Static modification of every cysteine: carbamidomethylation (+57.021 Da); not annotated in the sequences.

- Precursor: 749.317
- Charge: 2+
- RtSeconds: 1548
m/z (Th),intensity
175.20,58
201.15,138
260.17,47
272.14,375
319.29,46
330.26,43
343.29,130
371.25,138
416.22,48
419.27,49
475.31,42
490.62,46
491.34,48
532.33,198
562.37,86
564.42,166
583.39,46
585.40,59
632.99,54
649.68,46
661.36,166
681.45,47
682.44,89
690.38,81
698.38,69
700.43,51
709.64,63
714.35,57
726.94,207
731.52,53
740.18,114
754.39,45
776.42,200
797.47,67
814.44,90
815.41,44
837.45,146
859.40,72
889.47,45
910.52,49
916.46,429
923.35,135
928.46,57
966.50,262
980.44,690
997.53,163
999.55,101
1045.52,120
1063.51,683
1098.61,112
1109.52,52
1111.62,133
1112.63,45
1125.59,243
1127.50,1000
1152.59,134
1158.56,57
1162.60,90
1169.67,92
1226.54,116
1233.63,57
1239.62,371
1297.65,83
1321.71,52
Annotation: 175.20 [y1], 201.15 [b2], 272.14 [b3], 343.29 [a4], 371.25 [b4], 475.31 [y4], 532.33 [y5], 564.42 [y10^2], 661.36 [y6], 740.18 [precursor-H2O^2], 776.42 [y7], 837.45 [b8], 923.35 [y8], 966.50 [b9], 980.44 [y9], 1109.52 [y10-H2O], 1127.50 [y10], 1226.54 [y11], 1297.65 [y12]
Interpretation: AEAVFGM[+15.9949]DEGGNER
Conf.: almost certain
Runners-up: nothing close
Modifications: oxidation on M7 | Chemical formula: C60H92N18O25S | Explained intensity: 47% | Backbone bonds with an ion: 10 of 13 | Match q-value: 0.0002 | Precursor neutral mass: 1496.619 Da | Residues the ladder does not order: A1-E2, G11-E13

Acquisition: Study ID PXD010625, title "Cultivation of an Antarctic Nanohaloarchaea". The study cultivates the Antarctic nanohaloarchaeon Candidatus Nanohaloarchaeum antarcticus and shows it depends on the haloarchaeal host Halorubrum lacusprofundi. Proteomics of an enrichment co-culture rich in the nanohaloarchaeon assessed its metabolic pathways and the very large SPEARE protein. Protein from one culture was separated by gel electrophoresis into molecular-weight slices, and each slice was analysed. Recorded for this sample: run type: fraction series; organism: Candidatus Nanohaloarchaeum antarcticus with Halorubrum lacusprofundi (enrichment co-culture); material: cells (whole cell protein extract); extract: SDS-PAGE gel slice, in-gel trypsin digest; fraction: gel slice 52-95 kDa. Protease for the digest: trypsin. The experiment used Orbitrap Fusion Lumos as its mass spectrometer. Expect fragment mass errors of up to 0.5 m/z.